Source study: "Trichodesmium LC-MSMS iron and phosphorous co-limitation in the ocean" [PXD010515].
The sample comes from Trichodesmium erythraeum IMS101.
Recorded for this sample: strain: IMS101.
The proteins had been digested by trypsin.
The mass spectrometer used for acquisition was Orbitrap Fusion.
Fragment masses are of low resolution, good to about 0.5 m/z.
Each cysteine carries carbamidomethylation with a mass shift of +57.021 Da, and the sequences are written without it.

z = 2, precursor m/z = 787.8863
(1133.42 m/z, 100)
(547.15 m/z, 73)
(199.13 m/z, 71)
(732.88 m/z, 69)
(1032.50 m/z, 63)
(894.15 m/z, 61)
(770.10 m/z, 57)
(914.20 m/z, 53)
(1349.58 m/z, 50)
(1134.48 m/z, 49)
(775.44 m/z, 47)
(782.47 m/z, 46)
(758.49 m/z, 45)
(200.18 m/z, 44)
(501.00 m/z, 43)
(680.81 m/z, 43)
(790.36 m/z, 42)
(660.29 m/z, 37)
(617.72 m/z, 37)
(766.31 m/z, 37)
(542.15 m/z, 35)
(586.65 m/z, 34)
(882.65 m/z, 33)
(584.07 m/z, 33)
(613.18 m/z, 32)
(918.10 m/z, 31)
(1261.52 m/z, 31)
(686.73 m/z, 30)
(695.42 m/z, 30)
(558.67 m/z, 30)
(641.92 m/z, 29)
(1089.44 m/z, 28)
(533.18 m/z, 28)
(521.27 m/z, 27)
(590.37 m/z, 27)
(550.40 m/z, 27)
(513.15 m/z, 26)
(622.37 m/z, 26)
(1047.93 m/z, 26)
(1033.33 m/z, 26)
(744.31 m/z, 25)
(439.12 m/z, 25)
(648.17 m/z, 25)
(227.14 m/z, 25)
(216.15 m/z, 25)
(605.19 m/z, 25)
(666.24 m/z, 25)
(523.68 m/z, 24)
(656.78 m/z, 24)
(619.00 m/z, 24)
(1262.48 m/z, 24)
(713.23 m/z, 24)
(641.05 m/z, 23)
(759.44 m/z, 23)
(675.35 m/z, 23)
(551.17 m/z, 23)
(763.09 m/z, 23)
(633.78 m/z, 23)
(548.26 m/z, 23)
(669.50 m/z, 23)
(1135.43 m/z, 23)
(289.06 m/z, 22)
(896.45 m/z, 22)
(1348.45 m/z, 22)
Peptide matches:
  ILSQTNEEIEENR, very strong, 99%
PTMs: none; Formula: C64H107N19O27; Explained intensity: 28%; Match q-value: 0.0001; Neutral mass: 1573.758 Da
Peaks accounted for: 289.06: y2 +NR; 547.15: y4 +EE; 660.29: y5 +I; 918.10: y7 +EE; 1032.50: y8 +N; 1133.42: y9 +T; 1261.52: y10 +Q; 1348.45: y11 +S; 227.14: b2 +IL; 622.37: y10-H2O²⁺; 199.13: a2; 548.26: y4 13C; 1033.33: y8 13C; 1134.48: y9 13C; 1262.48: y10 13C